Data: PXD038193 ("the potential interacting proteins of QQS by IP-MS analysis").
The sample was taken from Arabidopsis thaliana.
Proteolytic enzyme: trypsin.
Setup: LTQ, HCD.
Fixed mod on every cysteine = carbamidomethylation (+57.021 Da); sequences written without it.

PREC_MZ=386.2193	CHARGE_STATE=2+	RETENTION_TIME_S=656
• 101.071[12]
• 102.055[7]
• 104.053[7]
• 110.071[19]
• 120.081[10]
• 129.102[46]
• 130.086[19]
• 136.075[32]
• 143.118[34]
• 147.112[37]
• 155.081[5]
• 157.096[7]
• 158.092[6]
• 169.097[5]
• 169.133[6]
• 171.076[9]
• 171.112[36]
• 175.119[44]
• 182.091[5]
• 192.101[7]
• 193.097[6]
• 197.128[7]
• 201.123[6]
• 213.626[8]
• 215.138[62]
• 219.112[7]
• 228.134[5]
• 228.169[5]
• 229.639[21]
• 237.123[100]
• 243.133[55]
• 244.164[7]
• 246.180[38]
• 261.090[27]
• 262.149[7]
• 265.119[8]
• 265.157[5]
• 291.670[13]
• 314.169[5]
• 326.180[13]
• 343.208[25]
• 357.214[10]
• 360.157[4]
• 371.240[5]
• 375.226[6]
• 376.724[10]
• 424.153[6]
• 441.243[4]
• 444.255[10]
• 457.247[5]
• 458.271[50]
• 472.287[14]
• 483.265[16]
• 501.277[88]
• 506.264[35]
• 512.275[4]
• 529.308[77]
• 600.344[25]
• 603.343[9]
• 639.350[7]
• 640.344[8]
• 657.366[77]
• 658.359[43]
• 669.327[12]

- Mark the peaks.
  102.055: imm E; 158.092: y1-NH3; 175.119: y1; 215.138: a2; 229.639: y4++; 243.133: b2; 262.149: y2; 265.157: y5++; 314.169: b3; 343.208: y3-H2O; 441.243: y4-NH3; 458.271: y4; 512.275: y5-NH3; 529.308: y5; 640.344: y6-H2O

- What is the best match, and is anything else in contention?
  LEAPVSR
How sure: 90%

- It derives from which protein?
  2-oxoisovalerate dehydrogenase subunit beta 1, mitochondrial (BCDH BETA1, Q9SAV3), residues 313 to 319 (shared; other genes: 7).

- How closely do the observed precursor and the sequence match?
  theoretical_mz=386.2216; error=-6.0 ppm.

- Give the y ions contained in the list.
  y1, y2, y4 and y5.

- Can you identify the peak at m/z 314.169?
  The signal at m/z 314.169 corresponds to b3, namely the first 3 residues (LEA), charge 1+.